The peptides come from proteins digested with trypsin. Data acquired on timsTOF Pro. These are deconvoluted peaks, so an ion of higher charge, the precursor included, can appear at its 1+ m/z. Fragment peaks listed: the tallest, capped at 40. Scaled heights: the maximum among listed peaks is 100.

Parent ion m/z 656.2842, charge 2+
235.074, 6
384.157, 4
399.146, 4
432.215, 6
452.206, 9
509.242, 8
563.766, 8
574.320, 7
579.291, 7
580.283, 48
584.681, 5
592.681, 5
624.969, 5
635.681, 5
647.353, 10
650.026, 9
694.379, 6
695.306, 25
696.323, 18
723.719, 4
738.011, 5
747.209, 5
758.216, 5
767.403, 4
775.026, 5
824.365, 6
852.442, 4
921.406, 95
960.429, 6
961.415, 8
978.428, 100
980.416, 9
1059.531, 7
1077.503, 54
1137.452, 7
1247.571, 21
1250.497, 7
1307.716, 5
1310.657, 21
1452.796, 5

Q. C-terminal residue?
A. Arginine [R].

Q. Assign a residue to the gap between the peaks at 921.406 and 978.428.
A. That is a gap of 57.022, so it matches glycine (G) (residue mass 57.021).

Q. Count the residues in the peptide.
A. 12 amino acid residues.

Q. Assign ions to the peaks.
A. 509.242 is y4; 580.283 is y5 +A; 695.306 is y6 +D; 824.365 is y7 +E; 921.406 is y8 +P; 978.428 is y9 +G; 1077.503 is y10 +V; 235.074 is b2 +SM(ox); 1137.452 is b11; 452.206 is y8-H2O++; 960.429 is y9-H2O; 961.415 is y9-NH3

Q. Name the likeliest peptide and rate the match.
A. SM(ox)VGPEDAGNYR
Chance of being right: 99%